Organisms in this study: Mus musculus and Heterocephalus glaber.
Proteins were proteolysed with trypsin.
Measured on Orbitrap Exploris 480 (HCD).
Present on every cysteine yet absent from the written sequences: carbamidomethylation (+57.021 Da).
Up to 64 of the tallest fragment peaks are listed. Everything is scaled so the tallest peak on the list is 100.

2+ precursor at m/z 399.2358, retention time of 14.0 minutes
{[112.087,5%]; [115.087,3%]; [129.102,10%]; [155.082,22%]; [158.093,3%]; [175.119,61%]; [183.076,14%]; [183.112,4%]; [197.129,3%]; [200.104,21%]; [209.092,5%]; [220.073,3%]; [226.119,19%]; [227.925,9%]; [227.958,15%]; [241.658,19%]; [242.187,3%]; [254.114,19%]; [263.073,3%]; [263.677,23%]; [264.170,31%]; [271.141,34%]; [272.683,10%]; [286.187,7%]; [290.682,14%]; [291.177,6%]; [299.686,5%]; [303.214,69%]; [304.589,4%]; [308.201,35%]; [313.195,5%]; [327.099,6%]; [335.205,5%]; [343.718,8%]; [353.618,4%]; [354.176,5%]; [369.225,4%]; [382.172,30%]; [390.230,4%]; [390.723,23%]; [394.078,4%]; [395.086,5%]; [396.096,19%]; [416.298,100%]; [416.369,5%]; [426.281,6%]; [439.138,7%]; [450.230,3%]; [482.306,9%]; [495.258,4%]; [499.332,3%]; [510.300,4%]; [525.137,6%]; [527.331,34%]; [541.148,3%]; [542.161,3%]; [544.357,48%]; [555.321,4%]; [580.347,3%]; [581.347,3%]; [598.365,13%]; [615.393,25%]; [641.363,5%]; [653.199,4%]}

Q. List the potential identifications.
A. [-17.0265]-QAAQIKR (99%)

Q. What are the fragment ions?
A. Imm-R-NH3 = 112.087, a2 = 155.082, y1-NH3 = 158.093, y1 = 175.119, b2 = 183.076, internal AQ = 200.104, a3 = 226.119, internal IK = 242.187, b3 = 254.114, y4-NH3++ = 264.170, internal AAQ = 271.141, y4++ = 272.683, y2-NH3 = 286.187, y5-NH3++ = 299.686, y2 = 303.214, y5++ = 308.201, y6-NH3++ = 335.205, y6++ = 343.718, a4 = 354.176, b4 = 382.172, precursor-H2O++ = 390.230, precursor-NH3++ = 390.723, y3 = 416.298, b5 = 495.258, y4-NH3 = 527.331, y4 = 544.357, y5-NH3 = 598.365, y5 = 615.393

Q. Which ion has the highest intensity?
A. m/z 416.298 is identified as y3, representing the last 3 residues (IKR), charge 1+.

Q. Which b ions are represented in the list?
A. b2, b3, b4 and b5.